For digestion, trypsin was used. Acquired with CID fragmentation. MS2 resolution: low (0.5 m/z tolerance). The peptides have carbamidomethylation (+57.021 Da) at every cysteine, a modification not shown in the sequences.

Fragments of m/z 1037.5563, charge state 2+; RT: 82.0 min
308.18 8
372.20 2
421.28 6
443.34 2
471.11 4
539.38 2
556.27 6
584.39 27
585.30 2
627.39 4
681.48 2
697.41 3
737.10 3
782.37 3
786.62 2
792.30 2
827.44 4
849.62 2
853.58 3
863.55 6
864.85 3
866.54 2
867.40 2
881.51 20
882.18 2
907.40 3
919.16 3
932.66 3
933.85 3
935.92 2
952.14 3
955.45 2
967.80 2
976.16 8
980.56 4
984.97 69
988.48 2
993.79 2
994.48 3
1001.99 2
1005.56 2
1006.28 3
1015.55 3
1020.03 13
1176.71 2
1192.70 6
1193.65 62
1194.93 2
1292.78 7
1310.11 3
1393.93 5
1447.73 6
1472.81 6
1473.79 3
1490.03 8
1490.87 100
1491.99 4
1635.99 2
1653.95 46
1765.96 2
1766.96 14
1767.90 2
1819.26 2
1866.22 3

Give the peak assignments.
627.39 y5 | 1193.65 y10 | 1292.78 y11 | 1393.93 y12 | 697.41 y12²⁺ | 1490.87 y13 | 1653.95 y14 | 827.44 y14²⁺ | 1766.96 y15 | 1866.22 y16 | 308.18 b3 | 421.28 b4 | 584.39 b5 | 681.48 b6 | 782.37 b7 | 881.51 b8 | 1447.73 b13 | 1176.71 y10-NH3 | 1472.81 y13-H2O | 1635.99 y14-H2O | 863.55 b8-H2O | 585.30 b5 iso1 | 1491.99 y13 iso1 | 1767.90 y15 iso1

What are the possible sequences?
AHVIYPTVPENLINEQTK(+8)
Chance of being right: 0.99

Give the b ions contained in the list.
b3, b4, b5, b6, b7, b8 and b13.

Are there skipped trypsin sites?
Missed sites: 0.